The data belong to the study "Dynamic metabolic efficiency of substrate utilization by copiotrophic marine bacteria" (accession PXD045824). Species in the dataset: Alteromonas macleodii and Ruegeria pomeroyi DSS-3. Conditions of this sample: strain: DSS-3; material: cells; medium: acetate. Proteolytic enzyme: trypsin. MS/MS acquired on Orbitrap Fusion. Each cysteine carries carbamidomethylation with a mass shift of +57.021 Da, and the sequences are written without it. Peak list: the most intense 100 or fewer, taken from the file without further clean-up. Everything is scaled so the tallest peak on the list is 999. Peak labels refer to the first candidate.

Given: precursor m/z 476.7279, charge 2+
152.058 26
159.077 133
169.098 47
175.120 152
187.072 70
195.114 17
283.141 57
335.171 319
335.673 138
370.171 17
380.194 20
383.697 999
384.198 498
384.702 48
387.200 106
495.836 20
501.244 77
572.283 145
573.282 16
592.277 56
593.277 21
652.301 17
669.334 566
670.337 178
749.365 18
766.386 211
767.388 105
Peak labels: [(159.08, "a(2)"), (169.10, "internal PA"), (175.12, "y(1)"), (187.07, "b(2)"), (195.11, "internal PP"), (283.14, "internal PAN"), (335.17, "y(6)++"), (335.67, "y(6)++ M+1"), (370.17, "y(3)-NH3"), (380.19, "internal PPAN"), (383.70, "y(7)++"), (384.20, "y(7)++ M+1"), (384.70, "y(7)++ M+2"), (387.20, "y(3)"), (501.24, "y(4)"), (572.28, "y(5)"), (573.28, "y(5) M+1"), (592.28, "internal PPANPD"), (593.28, "internal PPANPD M+1"), (652.30, "y(6)-NH3"), (669.33, "y(6)"), (670.34, "y(6) M+1"), (749.37, "y(7)-NH3"), (766.39, "y(7)"), (767.39, "y(7) M+1")]
Shortlist:
* GEPPANPDR - 0.99
Monoisotopic mass: 951.4410 Da; Error: +0.3 ppm; Explained intensity: 99%; Protein's organism: Ruegeria pomeroyi; Precursor neutral mass: 951.441 Da; Order taken from the database: G1-E2, P7-D8